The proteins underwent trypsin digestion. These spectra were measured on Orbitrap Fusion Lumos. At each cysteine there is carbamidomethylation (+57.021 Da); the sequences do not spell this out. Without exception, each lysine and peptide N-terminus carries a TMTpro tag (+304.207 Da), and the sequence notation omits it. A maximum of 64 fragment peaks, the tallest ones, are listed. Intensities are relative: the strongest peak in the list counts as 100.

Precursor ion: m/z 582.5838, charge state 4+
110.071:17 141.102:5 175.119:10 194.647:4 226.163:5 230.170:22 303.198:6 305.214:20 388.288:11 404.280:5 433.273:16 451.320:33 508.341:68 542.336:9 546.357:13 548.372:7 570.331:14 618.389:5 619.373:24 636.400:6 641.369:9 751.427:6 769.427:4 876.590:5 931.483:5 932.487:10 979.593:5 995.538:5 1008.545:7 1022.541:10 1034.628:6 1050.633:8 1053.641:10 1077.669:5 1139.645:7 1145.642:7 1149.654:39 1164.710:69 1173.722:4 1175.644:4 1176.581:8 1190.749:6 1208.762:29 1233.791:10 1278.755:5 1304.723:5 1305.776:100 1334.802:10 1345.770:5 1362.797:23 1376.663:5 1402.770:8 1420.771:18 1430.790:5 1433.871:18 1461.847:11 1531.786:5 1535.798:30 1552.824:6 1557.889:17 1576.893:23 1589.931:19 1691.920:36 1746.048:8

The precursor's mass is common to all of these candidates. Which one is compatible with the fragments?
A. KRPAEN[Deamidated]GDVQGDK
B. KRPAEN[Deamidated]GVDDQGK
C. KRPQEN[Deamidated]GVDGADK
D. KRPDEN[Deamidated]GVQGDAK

B.

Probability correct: 0.98
Fragment assignments:
y1(2+) 226.163
intact tag 305.214
y1 451.320
y2 508.341
y3-H2O 618.389
y3-NH3 619.373
y3 636.400
y4 751.427
b2-NH3 876.590
y7 1022.541
b5-NH3 1173.722
b5 1190.749
b6 1305.776
a7 1334.802
b7-NH3 1345.770
b7 1362.797
b9 1576.893
b10 1691.920